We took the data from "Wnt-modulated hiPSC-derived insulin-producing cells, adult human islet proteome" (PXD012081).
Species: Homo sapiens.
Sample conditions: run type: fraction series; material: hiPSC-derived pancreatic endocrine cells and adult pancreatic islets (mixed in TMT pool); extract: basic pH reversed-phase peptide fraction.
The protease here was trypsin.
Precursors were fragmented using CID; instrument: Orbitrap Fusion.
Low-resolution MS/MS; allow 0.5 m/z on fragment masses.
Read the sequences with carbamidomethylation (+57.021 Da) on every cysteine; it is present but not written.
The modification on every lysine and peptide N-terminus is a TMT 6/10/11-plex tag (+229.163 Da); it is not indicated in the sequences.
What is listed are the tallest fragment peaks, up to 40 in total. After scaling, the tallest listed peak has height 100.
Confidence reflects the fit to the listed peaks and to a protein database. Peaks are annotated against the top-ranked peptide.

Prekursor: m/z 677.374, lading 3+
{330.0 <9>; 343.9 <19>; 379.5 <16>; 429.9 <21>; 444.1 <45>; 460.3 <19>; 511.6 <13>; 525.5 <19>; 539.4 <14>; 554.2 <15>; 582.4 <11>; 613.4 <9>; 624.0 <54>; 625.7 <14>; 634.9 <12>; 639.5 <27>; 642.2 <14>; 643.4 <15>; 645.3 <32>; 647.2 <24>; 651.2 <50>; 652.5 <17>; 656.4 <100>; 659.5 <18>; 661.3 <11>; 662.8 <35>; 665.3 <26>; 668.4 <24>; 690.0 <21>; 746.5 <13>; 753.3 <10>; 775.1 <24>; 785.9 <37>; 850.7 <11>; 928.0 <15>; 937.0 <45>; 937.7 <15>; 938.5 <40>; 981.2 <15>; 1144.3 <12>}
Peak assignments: 539.4 y5; 652.5 y6 +L; 753.3 y7 +T; 343.9 b2^2 +KV; 379.5 b3^2 +A; 444.1 b4^2 +E; 525.5 b5^2 +Y; 554.2 b6^2 +G; 582.4 b7^2 +G; 639.5 b8^2 +N; 690.0 b9^2 +T; 746.5 b10^2 +L; 775.1 b11^2 +G; 668.4 b2-H2O
Best match: KVAEYGGNTLGYGSR [confident]
Formula: C84[13C]8H146N22[15N]2O27
Theoretical neutral mass: 2029.0998 Da
Explained intensity: 29%
Bonds covered: 10 of 14
Measured neutral mass: 2029.100 Da